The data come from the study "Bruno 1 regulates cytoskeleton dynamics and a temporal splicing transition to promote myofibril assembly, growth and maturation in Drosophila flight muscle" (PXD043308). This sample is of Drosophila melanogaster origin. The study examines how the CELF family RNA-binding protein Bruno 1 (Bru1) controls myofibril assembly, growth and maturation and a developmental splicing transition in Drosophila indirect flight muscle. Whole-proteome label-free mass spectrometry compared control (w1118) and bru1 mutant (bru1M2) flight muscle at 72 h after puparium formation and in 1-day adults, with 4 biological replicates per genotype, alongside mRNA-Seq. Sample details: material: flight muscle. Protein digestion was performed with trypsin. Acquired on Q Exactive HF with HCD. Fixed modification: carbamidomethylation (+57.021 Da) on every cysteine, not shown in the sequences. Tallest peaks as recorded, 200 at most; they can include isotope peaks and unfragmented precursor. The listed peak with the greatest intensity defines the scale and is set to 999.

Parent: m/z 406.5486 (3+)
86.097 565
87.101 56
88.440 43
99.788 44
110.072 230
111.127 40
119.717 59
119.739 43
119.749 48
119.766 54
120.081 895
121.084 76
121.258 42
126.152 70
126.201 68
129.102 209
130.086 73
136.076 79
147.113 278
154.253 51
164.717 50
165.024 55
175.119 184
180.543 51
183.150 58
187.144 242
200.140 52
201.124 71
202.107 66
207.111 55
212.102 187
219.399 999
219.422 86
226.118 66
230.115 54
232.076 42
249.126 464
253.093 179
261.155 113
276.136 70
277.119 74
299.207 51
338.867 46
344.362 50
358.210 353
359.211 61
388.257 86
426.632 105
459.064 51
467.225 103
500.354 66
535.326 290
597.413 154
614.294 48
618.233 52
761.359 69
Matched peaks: y(1) at 147.113, y(2) at 261.155, y(3) at 358.210, b(4) at 467.225, b(5) at 614.294, b(6) at 761.359, y(1)-H2O at 129.102, y(1)-NH3 at 130.086, a(2) at 187.144, L/I immonium at 86.097, H immonium at 110.072, F immonium at 120.081, L/I immonium iso1 at 87.101, F immonium iso1 at 121.084, y(3) iso1 at 359.211
Interpretation: TIHDFFVPNK (99%)
Monoisotopic mass: 1216.6241 Da | Precursor mass error: -0.1 ppm | Bonds covered: 6 of 9 | Protein's organism: Drosophila melanogaster | Measured neutral mass: 1216.624 Da | Order taken from the database: T1-D4